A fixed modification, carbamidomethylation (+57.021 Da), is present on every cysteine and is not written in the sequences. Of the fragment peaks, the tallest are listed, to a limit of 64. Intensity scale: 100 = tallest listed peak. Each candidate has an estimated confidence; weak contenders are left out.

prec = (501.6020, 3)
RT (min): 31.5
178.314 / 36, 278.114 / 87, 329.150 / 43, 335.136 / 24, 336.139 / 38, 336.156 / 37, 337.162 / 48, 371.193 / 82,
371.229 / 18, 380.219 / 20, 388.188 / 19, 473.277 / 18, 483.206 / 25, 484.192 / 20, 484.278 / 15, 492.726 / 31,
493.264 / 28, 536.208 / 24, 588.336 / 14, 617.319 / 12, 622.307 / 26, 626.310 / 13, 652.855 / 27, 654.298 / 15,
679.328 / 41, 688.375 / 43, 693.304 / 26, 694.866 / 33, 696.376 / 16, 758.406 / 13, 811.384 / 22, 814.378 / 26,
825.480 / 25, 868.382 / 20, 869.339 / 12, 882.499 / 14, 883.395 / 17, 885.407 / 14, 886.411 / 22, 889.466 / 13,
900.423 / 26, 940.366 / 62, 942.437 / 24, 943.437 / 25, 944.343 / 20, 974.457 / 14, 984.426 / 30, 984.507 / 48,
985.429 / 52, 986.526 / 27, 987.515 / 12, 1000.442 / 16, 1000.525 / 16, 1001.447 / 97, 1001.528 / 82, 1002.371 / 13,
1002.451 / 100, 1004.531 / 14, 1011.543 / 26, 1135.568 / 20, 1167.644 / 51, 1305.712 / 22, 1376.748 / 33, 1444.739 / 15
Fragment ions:
ion	m/z
c3-H	336.156
c3	337.162
c4	493.264
c5	622.307
z11^2	652.855
c6	679.328
z12^2	688.375
c12^2	694.866
z7	825.480
z8	882.499
c8	889.466
z9	1011.543
c10	1135.568
z10	1167.644
z11+H	1305.712
z12+H	1376.748
Interpretation: [Gln->pyro-Glu]-QAHREGIPVM[Oxidation]RPL
Reliability: 99%
Not ruled out: nothing close
PTMs: cyclisation to pyroglutamate on the N-terminus and oxidation on M10
Theoretical neutral mass: 1501.7824 Da
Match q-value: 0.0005
Protein: Neutral alpha-glucosidase AB (GANAB, Q14697)
Residues: 717-729
Protein's organism: Homo sapiens

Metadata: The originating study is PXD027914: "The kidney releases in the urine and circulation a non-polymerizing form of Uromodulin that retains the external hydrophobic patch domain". Biological source: Homo sapiens. Experimental condition: method: Orbitrap Fusion Lumos, chymotrypsin digest, EThcD. Protease: chymotrypsin. Fragmentation type: EThcD.